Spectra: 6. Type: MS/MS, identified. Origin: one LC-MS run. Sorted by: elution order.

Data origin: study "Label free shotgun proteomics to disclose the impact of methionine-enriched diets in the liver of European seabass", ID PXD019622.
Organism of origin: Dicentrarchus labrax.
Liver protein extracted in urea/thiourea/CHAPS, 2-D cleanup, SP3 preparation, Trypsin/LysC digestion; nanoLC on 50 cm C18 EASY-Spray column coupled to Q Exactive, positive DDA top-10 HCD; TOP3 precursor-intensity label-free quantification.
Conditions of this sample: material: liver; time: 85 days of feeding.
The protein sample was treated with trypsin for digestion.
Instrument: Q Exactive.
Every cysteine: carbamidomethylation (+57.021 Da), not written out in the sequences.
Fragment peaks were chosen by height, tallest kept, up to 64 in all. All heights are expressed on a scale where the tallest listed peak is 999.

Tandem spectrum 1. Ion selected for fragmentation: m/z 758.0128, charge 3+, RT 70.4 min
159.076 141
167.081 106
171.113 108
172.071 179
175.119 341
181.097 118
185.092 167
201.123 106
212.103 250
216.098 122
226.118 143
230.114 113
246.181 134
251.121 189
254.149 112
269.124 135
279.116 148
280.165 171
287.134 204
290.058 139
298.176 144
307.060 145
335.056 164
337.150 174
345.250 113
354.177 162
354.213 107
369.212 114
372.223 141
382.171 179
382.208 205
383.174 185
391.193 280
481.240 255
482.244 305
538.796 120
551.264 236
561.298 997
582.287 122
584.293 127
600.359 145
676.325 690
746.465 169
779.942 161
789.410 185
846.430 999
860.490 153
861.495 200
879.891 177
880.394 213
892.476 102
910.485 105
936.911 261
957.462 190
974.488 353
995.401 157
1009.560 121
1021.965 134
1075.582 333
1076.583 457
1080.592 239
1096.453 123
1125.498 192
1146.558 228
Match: GTAGLNGTDGETTTQGLDGLSER and a sodium ion in place of a proton (+21.982 Da), position not fixed by the fragments, probability 0.90
Protein match: Fructose-bisphosphate aldolase (aldob, A0A8C4EGH7)
Fragment ions: 159.076 (b_2); 171.113 (internal GL); 172.071 (internal NG); 175.119 (y_1); 201.123 (internal LS); 212.103 (b_3-H2O); 230.114 (b_3); 269.124 (b_4-H2O); 287.134 (b_4); 382.208 (b_5-H2O); 391.193 (y_3); 561.298 (y_5); 676.325 (y_6); 789.410 (y_7); 846.430 (y_8); 879.891 (y_17++); 880.394 (y_17++ iso1); 936.911 (y_18++); 957.462 (y_9-NH3); 974.488 (y_9); 995.401 (b_11); 1021.965 (y_20++); 1096.453 (b_12)

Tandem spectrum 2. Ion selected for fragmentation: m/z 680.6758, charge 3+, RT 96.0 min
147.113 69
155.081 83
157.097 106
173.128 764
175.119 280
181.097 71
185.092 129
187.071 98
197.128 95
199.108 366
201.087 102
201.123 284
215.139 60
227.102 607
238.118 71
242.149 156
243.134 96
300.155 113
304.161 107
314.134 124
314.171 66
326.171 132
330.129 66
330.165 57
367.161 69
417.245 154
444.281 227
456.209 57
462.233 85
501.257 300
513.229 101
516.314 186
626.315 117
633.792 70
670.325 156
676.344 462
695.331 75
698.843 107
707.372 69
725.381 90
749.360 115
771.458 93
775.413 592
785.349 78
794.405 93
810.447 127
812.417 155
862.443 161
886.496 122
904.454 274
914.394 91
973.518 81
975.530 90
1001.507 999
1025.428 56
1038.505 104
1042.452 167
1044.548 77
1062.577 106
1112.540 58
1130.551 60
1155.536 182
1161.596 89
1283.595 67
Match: SLEAEILQLQEDHAASER picked at isotope +1, probability 0.99
Cleavages seen: 12 of 17; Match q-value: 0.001; Protein match: Myosin, heavy chain 10, non-muscle (LOC127354065, A0A8C4I0J8); Stretches of unproven order: S1-L2, A4-I6, H13-A14, A15-S16
Fragment ions: 173.128 (a_2); 175.119 (y_1); 201.123 (b_2); 304.161 (y_2); 314.171 (internal LEA); 330.129 (internal EAE); 330.165 (b_3); 462.233 (y_4); 633.792 (y_11-NH3++); 670.325 (y_6); 698.843 (y_12++); 785.349 (y_7); 914.394 (y_8); 1025.428 (y_9-NH3); 1042.452 (y_9); 1155.536 (y_10); 1283.595 (y_11)
Probable second peptide in the scan: GPTEQLVSPEPEVCVLER (3+), giving 155.081 (b_2); 417.245 (y_3); 513.229 (b_5); 516.314 (y_4); 626.315 (b_6); 676.344 (y_5); 725.381 (b_7); 775.413 (y_6); 812.417 (b_8); 904.454 (y_7); 1001.507 (y_8); 1038.505 (b_10); 1130.551 (y_9)

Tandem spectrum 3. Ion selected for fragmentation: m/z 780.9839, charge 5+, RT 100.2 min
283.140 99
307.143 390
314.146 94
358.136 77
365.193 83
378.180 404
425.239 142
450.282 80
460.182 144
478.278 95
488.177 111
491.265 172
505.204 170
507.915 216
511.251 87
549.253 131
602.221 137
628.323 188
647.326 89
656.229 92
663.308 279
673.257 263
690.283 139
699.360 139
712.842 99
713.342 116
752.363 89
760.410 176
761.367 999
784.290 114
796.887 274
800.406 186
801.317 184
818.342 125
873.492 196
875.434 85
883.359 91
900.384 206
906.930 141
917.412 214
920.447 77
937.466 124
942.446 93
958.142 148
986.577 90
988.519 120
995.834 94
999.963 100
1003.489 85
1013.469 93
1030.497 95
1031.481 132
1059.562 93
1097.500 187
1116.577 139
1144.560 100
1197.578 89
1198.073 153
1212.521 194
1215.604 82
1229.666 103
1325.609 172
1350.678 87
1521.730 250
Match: GADNFNAQVIILNHPGQIN(deam)AGYAPVLDCHTAHIACK, probability 0.95
Cleavages seen: 23 of 35; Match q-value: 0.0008; Stretches of unproven order: G1-N4, N6-A7, I11-H14, P15-I18, G21-Y22, C35-K36
Fragment ions: 283.140 (internal PGQ); 307.143 (y_2); 314.146 (internal NAQ); 358.136 (b_4); 365.193 (internal LNH); 378.180 (y_3); 425.239 (internal PVLD); 478.278 (internal ILNH); 488.177 (b_5-NH3); 491.265 (y_4); 505.204 (b_5); 507.915 (y_13+++); 511.251 (internal PGQIN(deam)); 549.253 (y_9++); 602.221 (b_6-NH3); 628.323 (y_5); 663.308 (y_11++); 673.257 (b_7-NH3); 690.283 (b_7); 699.360 (y_6); 712.842 (y_12++); 713.342 (y_12++ iso1); 752.363 (y_13-H2O++); 761.367 (y_13++); 796.887 (y_14++); 800.406 (y_7); 801.317 (b_8-NH3); 818.342 (b_8); 900.384 (b_9-NH3); 906.930 (y_16++); 917.412 (b_9); 920.447 (y_8-NH3); 937.466 (y_8); 942.446 (y_17++); 999.963 (y_18++); 1013.469 (b_10-NH3); 1030.497 (b_10); 1097.500 (y_9); 1197.578 (y_22++); 1198.073 (y_22++ iso1); 1212.521 (y_10); 1325.609 (y_11); 1521.730 (y_13)

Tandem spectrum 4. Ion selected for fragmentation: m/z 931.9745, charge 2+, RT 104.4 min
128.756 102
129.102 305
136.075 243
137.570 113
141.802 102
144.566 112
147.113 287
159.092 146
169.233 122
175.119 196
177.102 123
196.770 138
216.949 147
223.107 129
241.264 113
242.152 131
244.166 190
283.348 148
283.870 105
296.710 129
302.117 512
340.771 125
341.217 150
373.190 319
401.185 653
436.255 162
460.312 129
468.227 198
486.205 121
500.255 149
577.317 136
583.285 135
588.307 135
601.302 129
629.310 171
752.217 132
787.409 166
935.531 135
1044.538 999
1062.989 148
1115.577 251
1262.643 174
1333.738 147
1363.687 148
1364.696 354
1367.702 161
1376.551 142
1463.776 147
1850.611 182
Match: PGM(ox)VVTFAPPCLTTEVK, probability 0.90; alternatively P(ox)GMVVTFAPPCLTTEVK, probability 0.10
The peaks do not settle the modification site.
Cleavages seen: 8 of 16; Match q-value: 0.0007; Stretches of unproven order: P1-M3, P9-L12, T13-V16
Fragment ions (top candidate): 129.102 (y_1-H2O); 147.113 (y_1); 302.117 (b_3); 373.190 (a_4); 401.185 (b_4); 436.255 (b_5-CH4SO); 468.227 (internal PPCL); 500.255 (b_5); 577.317 (y_5); 583.285 (b_6-H2O); 601.302 (b_6); 1044.538 (y_9); 1115.577 (y_10); 1262.643 (y_11); 1363.687 (y_12)

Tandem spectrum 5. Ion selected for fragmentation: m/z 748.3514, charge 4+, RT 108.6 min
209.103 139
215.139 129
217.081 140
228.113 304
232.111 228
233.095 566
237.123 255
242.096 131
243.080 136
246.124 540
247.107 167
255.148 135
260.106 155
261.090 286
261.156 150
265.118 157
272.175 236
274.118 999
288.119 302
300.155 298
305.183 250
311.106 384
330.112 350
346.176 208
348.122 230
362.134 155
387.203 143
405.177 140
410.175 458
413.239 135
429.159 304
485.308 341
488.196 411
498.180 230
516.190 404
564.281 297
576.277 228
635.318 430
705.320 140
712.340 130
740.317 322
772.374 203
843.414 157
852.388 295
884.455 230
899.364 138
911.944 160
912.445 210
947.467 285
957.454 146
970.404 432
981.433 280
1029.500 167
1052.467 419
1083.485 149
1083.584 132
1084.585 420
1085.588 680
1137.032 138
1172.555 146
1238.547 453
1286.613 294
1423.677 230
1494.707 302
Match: EMSWIADTYANTIAHTDINAHACVTGK, probability 0.99
Cleavages seen: 15 of 26; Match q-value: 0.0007; Protein match: glutamate dehydrogenase [NAD(P)(+)] (glud1b, A0A8C4IDJ8); Stretches of unproven order: E1-M2, W4-I5, D7-Y9, N11-I13, T16-I18, C23-V24, T25-K27
Fragment ions: 233.095 (a_2); 243.080 (b_2-H2O); 261.090 (b_2); 288.119 (internal ADT); 300.155 (internal IAD); 305.183 (y_3); 330.112 (b_3-H2O); 348.122 (b_3); 387.203 (internal SWI); 516.190 (b_4-H2O); 564.281 (y_5); 635.318 (y_6); 712.340 (y_13++); 772.374 (y_7); 843.414 (y_8); 911.944 (y_17++); 912.445 (y_17++ iso1); 947.467 (y_18++); 957.454 (y_9); 1137.032 (y_21++); 1172.555 (y_22++); 1286.613 (y_12); 1423.677 (y_13); 1494.707 (y_14)

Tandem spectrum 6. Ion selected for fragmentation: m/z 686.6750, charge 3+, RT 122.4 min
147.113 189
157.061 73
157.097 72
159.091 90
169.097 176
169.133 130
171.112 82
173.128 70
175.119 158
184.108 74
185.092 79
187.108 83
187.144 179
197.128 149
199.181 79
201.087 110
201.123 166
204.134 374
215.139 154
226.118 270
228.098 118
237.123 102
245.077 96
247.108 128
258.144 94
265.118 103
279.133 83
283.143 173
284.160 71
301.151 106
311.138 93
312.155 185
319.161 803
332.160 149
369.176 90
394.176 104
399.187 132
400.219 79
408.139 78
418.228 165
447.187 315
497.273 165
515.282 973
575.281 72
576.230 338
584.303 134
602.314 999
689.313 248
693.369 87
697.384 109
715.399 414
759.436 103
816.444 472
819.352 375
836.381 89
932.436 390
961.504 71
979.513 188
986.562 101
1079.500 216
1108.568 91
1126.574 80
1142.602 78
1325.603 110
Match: DKPAYDEIFYTLSPVN(deam)GK, probability 0.99
Cleavages seen: 12 of 17; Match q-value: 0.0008; Protein match: EH-domain containing 3 (ehd3, A0A8C4EAS1); Stretches of unproven order: D1-Y5, D6-E7
Fragment ions: 147.113 (y_1); 157.097 (internal SP-CO); 169.097 (internal PA); 169.133 (internal PV-CO); 173.128 (internal LS-CO); 185.092 (internal SP); 187.108 (y_2-NH3); 187.144 (internal TL-CO); 197.128 (internal PV); 201.123 (internal LS); 204.134 (y_2); 215.139 (internal TL); 226.118 (b_2-H2O); 237.123 (internal YT-CO); 245.077 (internal DE); 247.108 (internal YT-H2O); 258.144 (y_5++); 265.118 (internal YT); 283.143 (internal FY-CO); 284.160 (internal SPV); 301.151 (y_3-H2O); 311.138 (internal FY); 312.155 (internal PVN(deam)); 319.161 (y_3); 332.160 (internal PAY); 369.176 (internal PVN(deam)G); 399.187 (internal SPVN(deam)); 400.219 (y_4-H2O); 408.139 (internal YDE); 418.228 (y_4); 447.187 (internal PAYD); 515.282 (y_5); 575.281 (b_5); 576.230 (internal PAYDE); 584.303 (y_6-H2O); 602.314 (y_6); 689.313 (internal PAYDEI); 697.384 (y_7-H2O); 715.399 (y_7); 816.444 (y_8); 819.352 (b_7); 932.436 (b_8); 961.504 (y_9-H2O); 979.513 (y_9); 1079.500 (b_9); 1108.568 (y_10-H2O); 1126.574 (y_10); 1325.603 (b_11-H2O)